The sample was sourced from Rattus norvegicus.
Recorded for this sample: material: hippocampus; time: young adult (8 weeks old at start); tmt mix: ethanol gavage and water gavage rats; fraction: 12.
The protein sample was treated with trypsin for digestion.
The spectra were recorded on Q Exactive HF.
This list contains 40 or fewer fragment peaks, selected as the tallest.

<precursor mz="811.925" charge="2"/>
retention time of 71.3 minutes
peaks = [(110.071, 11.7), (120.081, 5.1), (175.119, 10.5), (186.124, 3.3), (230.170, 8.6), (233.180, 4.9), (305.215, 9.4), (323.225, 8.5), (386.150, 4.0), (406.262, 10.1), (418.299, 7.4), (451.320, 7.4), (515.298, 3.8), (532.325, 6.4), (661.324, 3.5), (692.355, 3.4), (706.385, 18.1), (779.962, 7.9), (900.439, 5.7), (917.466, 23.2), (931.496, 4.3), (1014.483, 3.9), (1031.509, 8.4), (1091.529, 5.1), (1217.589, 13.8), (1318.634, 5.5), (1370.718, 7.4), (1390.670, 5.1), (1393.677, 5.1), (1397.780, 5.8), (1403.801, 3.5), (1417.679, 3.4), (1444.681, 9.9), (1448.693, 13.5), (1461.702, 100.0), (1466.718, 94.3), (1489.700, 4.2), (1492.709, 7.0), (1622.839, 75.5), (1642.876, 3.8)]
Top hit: (+304.21)-TWNPQC(+57.02)PIFR
How sure: 99%
Elemental formula: C68[13C]7H112N18[15N]2O18S; Share of listed intensity explained: 39%; Bond coverage: 6 of 9; Measured neutral mass: 1621.835 Da; Order not shown by the fragments: P4-Q5, P7-F9
Identified fragments:
1622.84  p
917.47  y7
706.39  b3
1217.59  y9
175.12  y1
406.26  b1
305.22  tag ion
1031.51  y8
532.33  y4
900.44  y7-17
1091.53  b6
120.08  imm. F
931.50  b5
386.15  int. PQC(+57.02)
1014.48  y8-17
515.30  y4-17
692.36  y5